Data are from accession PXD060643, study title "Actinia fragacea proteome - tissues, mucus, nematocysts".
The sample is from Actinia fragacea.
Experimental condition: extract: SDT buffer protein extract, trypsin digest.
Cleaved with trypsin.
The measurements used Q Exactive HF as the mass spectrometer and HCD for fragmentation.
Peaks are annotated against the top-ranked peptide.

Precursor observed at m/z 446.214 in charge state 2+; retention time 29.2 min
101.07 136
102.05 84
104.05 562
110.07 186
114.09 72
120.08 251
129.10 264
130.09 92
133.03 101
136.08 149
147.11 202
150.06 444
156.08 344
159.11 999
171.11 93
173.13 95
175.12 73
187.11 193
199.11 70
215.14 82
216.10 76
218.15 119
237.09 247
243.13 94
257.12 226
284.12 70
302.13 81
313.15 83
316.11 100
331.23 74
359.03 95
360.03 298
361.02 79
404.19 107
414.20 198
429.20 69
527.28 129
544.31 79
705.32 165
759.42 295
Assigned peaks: immonium Q = 101.07; immonium M = 104.05; y1 = 150.06; a2 = 171.11; b2 = 199.11; y2 = 237.09; int PSQ = 313.15; b4 = 414.20; b5 = 527.28
Match: TPSQLQSM
Chance of being right: 99%
PTMs: none
Chemical formula: C36H62N10O14S
Calculated monoisotopic mass: 890.4168 Da
Intensity explained: 27%
Cleavages seen: 5 of 7
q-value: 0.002
Source protein: beta-N-acetylhexosaminidase (LOC116300351, A0A6P8IF06)
Position in protein: 731-738
Precursor neutral mass: 890.413 Da
Peptide ends: one end was not made by the enzyme